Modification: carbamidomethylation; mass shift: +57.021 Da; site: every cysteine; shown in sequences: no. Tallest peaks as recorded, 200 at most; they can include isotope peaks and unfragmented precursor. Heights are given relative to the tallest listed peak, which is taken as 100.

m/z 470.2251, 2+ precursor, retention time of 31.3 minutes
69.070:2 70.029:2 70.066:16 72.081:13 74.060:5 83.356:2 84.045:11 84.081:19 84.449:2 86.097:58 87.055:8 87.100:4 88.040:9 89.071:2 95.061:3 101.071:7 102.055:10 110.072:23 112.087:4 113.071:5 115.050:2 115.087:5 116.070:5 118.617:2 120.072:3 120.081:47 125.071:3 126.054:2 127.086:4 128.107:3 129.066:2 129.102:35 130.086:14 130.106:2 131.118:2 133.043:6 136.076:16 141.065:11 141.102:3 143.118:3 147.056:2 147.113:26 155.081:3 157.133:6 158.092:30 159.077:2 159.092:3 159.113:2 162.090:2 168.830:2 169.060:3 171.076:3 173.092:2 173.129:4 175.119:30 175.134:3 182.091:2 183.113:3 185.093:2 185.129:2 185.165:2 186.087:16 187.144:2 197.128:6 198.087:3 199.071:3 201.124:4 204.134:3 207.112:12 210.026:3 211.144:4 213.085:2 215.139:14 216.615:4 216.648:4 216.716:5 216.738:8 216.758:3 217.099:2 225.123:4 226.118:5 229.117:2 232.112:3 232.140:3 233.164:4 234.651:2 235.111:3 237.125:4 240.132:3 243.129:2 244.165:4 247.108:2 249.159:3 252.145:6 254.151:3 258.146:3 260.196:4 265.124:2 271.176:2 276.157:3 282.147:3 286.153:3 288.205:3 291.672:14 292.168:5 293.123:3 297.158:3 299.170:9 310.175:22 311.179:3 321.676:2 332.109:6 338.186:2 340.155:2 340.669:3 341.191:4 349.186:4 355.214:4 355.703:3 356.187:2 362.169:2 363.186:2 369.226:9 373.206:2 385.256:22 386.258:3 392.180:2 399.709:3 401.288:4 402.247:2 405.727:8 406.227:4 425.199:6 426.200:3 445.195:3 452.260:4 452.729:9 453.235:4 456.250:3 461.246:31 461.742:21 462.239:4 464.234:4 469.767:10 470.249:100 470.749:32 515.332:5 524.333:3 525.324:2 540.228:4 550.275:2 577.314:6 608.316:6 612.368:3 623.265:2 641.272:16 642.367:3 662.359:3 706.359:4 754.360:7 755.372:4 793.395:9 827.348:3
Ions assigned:
* 86.097 = L/I immonium
* 129.102 = y1-H2O+
* 158.092 = a2+
* 147.113 = y1+
* 310.175 = y2+
* 84.081 = K-NH3 immonium
* 136.076 = Y immonium
* 641.272 = y5+
* 186.087 = b2+
* 130.086 = y1-NH3+
* 88.040 = D immonium
* 299.170 = b3+
* 87.055 = a1+
* 754.360 = y6+
* 332.109 = int(TDD)
* 425.199 = y3+
* 74.060 = T immonium
* 540.228 = y4+
* 87.100 = L/I immonium iso1
* 445.195 = int(ITDD)
* 282.147 = b3-NH3+
* 426.200 = y3+ iso1
* 311.179 = y2+ iso1
* 169.060 = b2-NH3+
* 130.106 = y1-H2O+ iso1
* 271.176 = a3+
* 623.265 = y5-H2O+
First choice: NAITDDYK - very strong, 99%
Mods: none
Molecular formula: C40H62N10O16
Calculated monoisotopic mass: 938.4345 Da
Precursor error: +1.2 ppm
Bonds covered: 6 of 7
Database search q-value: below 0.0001
Organism: Mus musculus
Observed mass: 938.436 Da
Residues whose order the peaks leave open: N1-A2

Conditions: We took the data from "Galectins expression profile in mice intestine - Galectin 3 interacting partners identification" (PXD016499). The material is from Mus musculus. The proteins had been digested by trypsin. Which fragmentation method? HCD.